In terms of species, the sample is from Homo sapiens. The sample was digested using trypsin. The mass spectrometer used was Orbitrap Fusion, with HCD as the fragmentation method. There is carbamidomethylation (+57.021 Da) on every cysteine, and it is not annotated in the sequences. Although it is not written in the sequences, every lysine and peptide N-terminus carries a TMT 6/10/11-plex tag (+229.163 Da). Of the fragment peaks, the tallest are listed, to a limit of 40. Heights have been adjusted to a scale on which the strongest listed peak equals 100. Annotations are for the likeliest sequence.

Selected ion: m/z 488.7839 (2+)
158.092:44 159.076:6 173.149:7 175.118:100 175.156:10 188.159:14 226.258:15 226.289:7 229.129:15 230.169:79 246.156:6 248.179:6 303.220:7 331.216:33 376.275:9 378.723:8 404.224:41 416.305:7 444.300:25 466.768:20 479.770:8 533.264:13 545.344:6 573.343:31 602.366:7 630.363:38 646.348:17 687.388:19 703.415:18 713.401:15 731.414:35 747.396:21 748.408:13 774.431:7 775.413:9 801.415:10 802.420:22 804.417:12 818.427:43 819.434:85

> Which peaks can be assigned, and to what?
175.118 y1 +R, 246.156 y2 +A, 404.224 y4 +GT, 533.264 y5 +E, 646.348 y6 +I, 331.216 b1 +T, 444.300 b2 +I, 573.343 b3 +E, 630.363 b4 +G, 731.414 b5 +T, 158.092 y1-NH3, 229.129 y2-NH3, 713.401 b5-H2O, 303.220 a1, 416.305 a2, 545.344 a3, 602.366 a4, 703.415 a5, 159.076 internal GT, 230.169 cleaved tag

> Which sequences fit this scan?
TIEGTAR
Certainty: near certain, 99%

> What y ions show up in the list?
y1, y2, y4, y5 and y6.

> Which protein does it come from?
Sodium/calcium exchanger 1 (SLC8A1, P32418), residues 576 to 582.

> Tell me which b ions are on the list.
b1, b2, b3, b4 and b5.

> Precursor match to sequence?
The calculated m/z comes out at 488.7849, for an error of -2.0 ppm.